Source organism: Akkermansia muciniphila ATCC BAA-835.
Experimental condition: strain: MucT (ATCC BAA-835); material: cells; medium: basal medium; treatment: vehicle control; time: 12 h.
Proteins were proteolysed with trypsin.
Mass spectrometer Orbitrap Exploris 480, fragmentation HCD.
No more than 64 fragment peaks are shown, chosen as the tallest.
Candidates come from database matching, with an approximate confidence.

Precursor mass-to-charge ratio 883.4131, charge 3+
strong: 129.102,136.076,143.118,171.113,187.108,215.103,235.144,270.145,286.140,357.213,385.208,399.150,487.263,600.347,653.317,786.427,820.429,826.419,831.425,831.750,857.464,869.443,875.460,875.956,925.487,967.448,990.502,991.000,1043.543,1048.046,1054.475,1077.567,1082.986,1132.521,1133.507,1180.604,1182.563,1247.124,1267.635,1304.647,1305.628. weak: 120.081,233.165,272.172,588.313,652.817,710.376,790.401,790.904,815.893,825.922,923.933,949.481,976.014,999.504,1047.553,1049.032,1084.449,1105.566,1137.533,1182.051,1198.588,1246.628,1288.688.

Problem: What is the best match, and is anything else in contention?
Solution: DVAVVGC(+71.04)STDSEFSHWAWINTPR, 90%

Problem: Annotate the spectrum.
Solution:
* 120.08 = immonium F
* 143.12 = int. VA-CO
* 171.11 = int. VA
* 187.11 = a2
* 215.10 = b2
* 272.17 = y2
* 286.14 = b3
* 357.21 = a4
* 385.21 = b4
* 487.26 = y4
* 600.35 = y5
* 786.43 = y6
* 815.89 = y13^2
* 857.46 = y7
* 923.93 = y15^2
* 967.45 = y16^2
* 1043.54 = y8
* 1054.48 = y17^2
* 1082.99 = y18^2
* 1132.52 = y19^2
* 1180.60 = y9
* 1182.05 = y20^2
* 1182.56 = y20^2 isotope
* 1267.64 = y10

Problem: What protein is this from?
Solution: Alkyl hydroperoxide reductase/ Thiol specific antioxidant/ Mal allergen (Amuc_1321, B2UKM2), residues 67 to 89.

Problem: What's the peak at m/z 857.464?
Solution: Assignment for m/z 857.464: y7, i.e. the last 7 residues (AWINTPR), charge 1+.